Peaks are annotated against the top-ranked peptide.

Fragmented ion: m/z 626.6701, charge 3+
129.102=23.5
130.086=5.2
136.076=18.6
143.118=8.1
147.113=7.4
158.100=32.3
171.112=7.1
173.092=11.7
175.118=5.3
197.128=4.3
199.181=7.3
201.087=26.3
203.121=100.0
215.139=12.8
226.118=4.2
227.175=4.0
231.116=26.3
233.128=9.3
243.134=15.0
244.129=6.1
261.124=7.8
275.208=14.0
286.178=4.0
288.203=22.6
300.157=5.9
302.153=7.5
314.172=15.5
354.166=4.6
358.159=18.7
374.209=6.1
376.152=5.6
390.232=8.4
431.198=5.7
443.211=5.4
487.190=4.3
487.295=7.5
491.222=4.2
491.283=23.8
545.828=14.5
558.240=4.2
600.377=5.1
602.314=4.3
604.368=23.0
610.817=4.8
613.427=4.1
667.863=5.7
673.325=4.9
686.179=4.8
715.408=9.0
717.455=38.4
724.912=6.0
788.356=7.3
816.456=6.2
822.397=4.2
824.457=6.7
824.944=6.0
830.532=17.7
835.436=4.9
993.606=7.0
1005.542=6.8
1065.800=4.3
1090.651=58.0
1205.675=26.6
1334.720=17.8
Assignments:
y1 +K 147.11
y2 +K 275.21
y3 +D 390.23
y4 +T 491.28
y5 +I 604.37
y6 +L 717.46
y7 +I 830.53
y8 +Y 993.61
y9 +P 1090.65
y9^2 545.83
y10 +D 1205.68
y11 +E 1334.72
y11^2 667.86
y14^2 +AEL 824.46
b2 +MV 231.12
b3 +A 302.15
b4 +E 431.20
b6 +LE 673.33
b7 +D 788.36
y1-18 129.10
y1-17 130.09
y12-18^2 715.41
a2 203.12
internal VA-28 143.12
internal VA 171.11
internal AE-28 173.09
internal IT-18 197.13
internal IL-28 199.18
internal AE 201.09
internal IT 215.14
internal IL 227.18
internal PY-28 233.13
internal EL 243.13
internal DK 244.13
internal PY 261.12
internal VAE 300.16
internal AEL 314.17
internal LED 358.16
internal PYI 374.21
internal DPY 376.15
internal AELE 443.21
internal PYILI 600.38
immonium Y 136.08
Rank 1: MVAELEDPYILITDKK
How sure: very high, 99%
Alternative assignments: -
Mods: none | Chemical formula: C85H140N18O27S | Calculated monoisotopic mass: 1876.9856 Da | Explained intensity: 81% | Backbone bonds with an ion: 14 of 15 | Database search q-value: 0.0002 | Taxon: Anaerostipes caccae | Measured neutral mass: 1876.988 Da

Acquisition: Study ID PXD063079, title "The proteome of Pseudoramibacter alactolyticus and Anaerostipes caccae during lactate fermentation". Species listed for the study: Anaerostipes caccae and Pseudoramibacter alactolyticus. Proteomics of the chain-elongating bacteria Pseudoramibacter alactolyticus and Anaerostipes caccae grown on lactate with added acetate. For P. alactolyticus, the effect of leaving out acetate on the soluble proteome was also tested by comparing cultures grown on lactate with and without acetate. Experimental condition: material: cells; time: mid-exponential phase. The protease used was trypsin. For these measurements the instrument was Q Exactive and fragmentation was done by HCD.